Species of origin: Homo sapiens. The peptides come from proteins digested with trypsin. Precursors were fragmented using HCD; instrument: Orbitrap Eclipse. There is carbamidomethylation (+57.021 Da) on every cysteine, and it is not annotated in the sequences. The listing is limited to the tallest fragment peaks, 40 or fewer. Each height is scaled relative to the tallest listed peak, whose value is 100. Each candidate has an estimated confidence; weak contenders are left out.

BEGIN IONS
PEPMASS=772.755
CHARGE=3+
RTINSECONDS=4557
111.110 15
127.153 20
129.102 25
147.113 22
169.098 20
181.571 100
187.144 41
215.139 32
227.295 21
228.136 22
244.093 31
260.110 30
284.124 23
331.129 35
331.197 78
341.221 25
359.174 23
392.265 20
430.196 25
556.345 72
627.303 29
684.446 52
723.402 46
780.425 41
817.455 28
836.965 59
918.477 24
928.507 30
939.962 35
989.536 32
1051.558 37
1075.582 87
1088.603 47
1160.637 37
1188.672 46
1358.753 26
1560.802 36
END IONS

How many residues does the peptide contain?
The peptide is 21 residues long.

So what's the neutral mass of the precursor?
Neutral mass = 3 × (m/z − 1.00728) = 2315.243 Da.

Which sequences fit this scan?
1) ITSDQVINSGLIFEDKPKPSK 99%

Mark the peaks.
y1-H2O 129.102
y1 147.113
a2 187.144
b2 215.139
internal QV 228.136
internal DQ 244.093
y3 331.197
internal QVI 341.221
internal SDQV 430.196
y5 556.345
b6-NH3 627.303
y6 684.446
y13 2+ 723.402
y14 2+ 780.425
y15 2+ 836.965
y8 928.507
y19 2+ 1051.558
y9 1075.582
y10 1188.672
y12 1358.753

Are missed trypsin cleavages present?
None present.

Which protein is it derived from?
Centrosome and spindle pole-associated protein 1 (CSPP1, Q1MSJ5), residues 606 to 626.

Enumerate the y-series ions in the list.
y1, y3, y5, y6, y8, y9, y10, y12, y13, y14, y15 and y19.